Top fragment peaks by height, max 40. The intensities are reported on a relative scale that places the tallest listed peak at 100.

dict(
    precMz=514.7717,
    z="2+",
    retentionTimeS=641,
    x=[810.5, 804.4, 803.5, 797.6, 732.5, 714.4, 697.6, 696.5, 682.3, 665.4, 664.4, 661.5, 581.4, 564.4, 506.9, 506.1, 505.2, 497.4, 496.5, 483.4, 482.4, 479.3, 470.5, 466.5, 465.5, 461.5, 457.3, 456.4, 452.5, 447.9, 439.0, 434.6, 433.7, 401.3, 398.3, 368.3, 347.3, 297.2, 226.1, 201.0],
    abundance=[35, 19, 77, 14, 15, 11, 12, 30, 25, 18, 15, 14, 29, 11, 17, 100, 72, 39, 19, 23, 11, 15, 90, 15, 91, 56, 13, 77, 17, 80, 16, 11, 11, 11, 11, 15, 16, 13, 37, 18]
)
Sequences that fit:
* PQAANVTKEA, probability 0.99
Intensity explained: 44%; Measured neutral mass: 1027.529 Da; Specificity: one end was not made by the enzyme; Order not shown by the fragments: P1-Q2, N5-V6
Marked peaks:
y3 +KEA	347.3
y6 +NVT	661.5
y7 +A	732.5
y8 +A	803.5
b2 +PQ	226.1
b3 +A	297.2
b4 +A	368.3
b6 +NV	581.4
b7 +T	682.3
b8 +K	810.5
b9 2+ +E	470.5
y7-H2O	714.4
b6-NH3	564.4
b7-H2O	664.4
b7-NH3	665.4
precursor-H2O 2+	506.1
y8 13C	804.4

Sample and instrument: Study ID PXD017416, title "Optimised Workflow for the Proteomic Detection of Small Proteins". Species of origin: Bacillus subtilis subsp. subtilis str. 168. Cells sonicated; optional small-protein enrichment on 8.5 nm pore styrene-divinylbenzene resin; TCEP/iodoacetamide; digestion with trypsin, Lys-C or Arg-C (RapiGest in main experiment); C18 tips; nanoLC C18 20 cm; top20 CID on Orbitrap Elite or top10 HCD on Q Exactive. Sample conditions: strain: 168 trp+; material: cells (intracellular proteins); extract: Arg-C digest; method: LTQ Orbitrap Elite, CID. The proteins had been digested by trypsin. The fragmentation method was CID. MS2 resolution: low (0.5 m/z tolerance).